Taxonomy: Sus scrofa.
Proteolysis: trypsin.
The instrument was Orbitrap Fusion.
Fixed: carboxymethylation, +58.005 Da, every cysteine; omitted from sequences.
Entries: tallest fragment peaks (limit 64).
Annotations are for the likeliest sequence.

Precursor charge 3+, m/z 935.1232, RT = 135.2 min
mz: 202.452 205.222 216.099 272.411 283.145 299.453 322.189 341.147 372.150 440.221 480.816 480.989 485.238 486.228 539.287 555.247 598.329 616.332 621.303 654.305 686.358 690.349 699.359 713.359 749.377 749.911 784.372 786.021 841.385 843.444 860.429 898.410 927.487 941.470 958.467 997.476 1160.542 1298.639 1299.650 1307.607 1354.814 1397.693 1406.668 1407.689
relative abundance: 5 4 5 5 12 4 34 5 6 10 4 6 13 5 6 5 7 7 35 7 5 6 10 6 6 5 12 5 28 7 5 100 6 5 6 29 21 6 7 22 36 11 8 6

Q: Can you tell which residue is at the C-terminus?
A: The residue is arginine (R).

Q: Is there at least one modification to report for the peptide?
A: No.

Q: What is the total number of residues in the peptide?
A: 25 residues.

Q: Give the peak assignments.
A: 216.099 [NT internal]; 322.189 [y(2)]; 341.147 [PEN internal]; 372.150 [b(4)-H2O]; 485.238 [b(5)-H2O]; 486.228 [b(5)-NH3]; 539.287 [PENVV internal]; 598.329 [b(6)-H2O]; 616.332 [b(6)]; 621.303 [y(5)]; 654.305 [y(11)++]; 713.359 [b(7)-NH3]; 784.372 [y(6)]; 841.385 [y(7)]; 843.444 [b(8)]; 898.410 [y(8)]; 941.470 [b(9)-NH3]; 997.476 [y(9)]; 1160.542 [y(10)]; 1298.639 [b(12)]; 1299.650 [b(12) 13C]; 1307.607 [y(11)]; 1397.693 [b(13)]; 1406.668 [y(12)]

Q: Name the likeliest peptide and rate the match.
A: SSNTLLNLDPENVVFYVGGYPSDFR, 99%

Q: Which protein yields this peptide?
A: Laminin subunit alpha-3 (LAMA3, F1SBB3), residues 2535 to 2559; it is shared, with other genes numbering 21.

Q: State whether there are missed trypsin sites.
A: No site was missed.